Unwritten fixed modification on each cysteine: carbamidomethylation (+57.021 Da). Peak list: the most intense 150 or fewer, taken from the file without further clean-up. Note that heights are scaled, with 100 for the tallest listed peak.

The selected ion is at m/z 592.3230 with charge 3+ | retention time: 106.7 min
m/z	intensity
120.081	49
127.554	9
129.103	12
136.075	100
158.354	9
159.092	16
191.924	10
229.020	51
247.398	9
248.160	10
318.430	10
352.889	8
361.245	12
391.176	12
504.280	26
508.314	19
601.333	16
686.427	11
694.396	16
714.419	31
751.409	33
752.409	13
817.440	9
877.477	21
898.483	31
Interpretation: KDFLPLYFGWFLTK - 0.99
Precursor mass error: -1.3 ppm; Explained intensity: 79%; Backbone bonds with an ion: 9 of 13; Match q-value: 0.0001; Organism: Homo sapiens; Observed mass: 1773.947 Da; Residues the ladder does not order: K1-L4, T13-K14
Explained peaks:
136.075 → imm Y
120.081 → imm F
751.409 → y6
714.419 → b6
898.483 → y7
504.280 → b4
877.477 → b7
508.314 → y4
159.092 → imm W
694.396 → y5
601.333 → b5
752.409 → y6 isotope
391.176 → internal-FGW
361.245 → y3
129.103 → y1-H2O
686.427 → a6
248.160 → y2

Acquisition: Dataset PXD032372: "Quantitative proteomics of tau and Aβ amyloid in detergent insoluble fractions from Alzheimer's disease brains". Organism of origin: Homo sapiens. The sample: material: frontal cortex; clinical group: Alzheimer's disease. Protease used: Lys-N. Setup: Orbitrap Eclipse, HCD.